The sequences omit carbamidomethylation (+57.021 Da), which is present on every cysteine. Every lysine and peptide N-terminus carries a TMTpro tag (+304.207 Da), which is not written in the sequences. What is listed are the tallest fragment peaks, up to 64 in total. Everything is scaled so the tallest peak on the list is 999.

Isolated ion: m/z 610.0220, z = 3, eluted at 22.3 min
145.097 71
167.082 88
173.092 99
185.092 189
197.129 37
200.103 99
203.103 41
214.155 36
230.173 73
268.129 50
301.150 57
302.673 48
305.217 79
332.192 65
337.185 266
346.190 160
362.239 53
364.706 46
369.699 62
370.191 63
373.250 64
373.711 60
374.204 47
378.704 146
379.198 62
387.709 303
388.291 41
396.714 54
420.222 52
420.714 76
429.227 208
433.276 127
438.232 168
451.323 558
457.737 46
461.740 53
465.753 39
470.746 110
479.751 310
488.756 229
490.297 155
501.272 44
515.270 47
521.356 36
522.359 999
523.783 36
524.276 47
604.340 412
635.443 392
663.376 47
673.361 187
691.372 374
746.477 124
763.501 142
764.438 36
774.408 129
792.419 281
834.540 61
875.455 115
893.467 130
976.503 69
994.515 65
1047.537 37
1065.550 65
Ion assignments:
y1: 451.32
y2: 522.36
y3: 635.44
y4: 763.50
y5: 834.54
b1: 362.24
b2: 433.28
b3: 490.30
b4: 604.34
b5: 691.37
b6: 792.42
b7: 893.47
b8: 994.52
b9: 1065.55
y4-NH3: 746.48
b5-H2O: 673.36
b6-H2O: 774.41
b7-H2O: 875.46
b8-H2O: 976.50
b9-H2O: 1047.54
a5: 663.38
TA-CO internal: 145.10
TA internal: 173.09
TT-H2O internal: 185.09
AQ internal: 200.10
TT internal: 203.10
TAQ internal: 301.15
whole tag: 305.22
Assignment: GAGNSTTTAQLAK
Est. probability: 99%
Formula: C65[13C]14H136N18[15N]4O26 | Organism: Homo sapiens | Order not shown by the fragments: none

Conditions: Species of origin: Homo sapiens. Digestion protease: trypsin. Spectra were acquired by HCD fragmentation.